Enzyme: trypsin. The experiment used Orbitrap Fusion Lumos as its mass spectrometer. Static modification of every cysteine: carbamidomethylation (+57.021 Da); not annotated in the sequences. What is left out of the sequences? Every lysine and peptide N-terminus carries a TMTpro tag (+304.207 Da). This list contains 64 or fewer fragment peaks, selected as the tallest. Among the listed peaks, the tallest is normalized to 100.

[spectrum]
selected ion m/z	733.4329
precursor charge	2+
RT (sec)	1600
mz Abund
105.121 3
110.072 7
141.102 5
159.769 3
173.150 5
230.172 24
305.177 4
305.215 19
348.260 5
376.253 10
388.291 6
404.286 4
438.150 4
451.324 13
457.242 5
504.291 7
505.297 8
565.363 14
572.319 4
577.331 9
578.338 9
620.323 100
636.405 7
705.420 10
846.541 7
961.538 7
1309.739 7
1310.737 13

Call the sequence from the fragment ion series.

Precursor at m/z 733.4329 and 2+, hence neutral mass 1464.851 Da.

y ladder, read from the C-terminal end, beginning with water plus a proton (19.018):
y1 451.324: +432.306 = K(+304.21)
y2 565.363: +114.039 = N
y3 636.405: +71.042 = A
y5 846.541: +210.136 = possibly L/I + P (order not shown)
Going from the last y ion to the whole peptide (MH+): 619.32 = possibly E + W, after taking off the terminal +304.21 (order not shown)

Reading the b ions from the N-terminus, with a proton (1.007) as the start:
b1 376.253: +375.246 = A with the terminal +304.21
b2 505.297: +129.044 = E
b3 620.323: +115.026 = D

Putting the steps together: AED<gap 210.136>ANK. This is not a full sequence.

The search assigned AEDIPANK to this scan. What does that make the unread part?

Gap 210.136 -> IP (210.137)
Total: 1464.843 Da calculated, 1464.851 Da from the precursor.

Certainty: firm, 99%
Ion assignments: 451.324 (y1); 565.363 (y2); 636.405 (y3); 846.541 (y5); 376.253 (b1); 505.297 (b2); 620.323 (b3); 348.260 (a1); 305.215 (cleaved tag)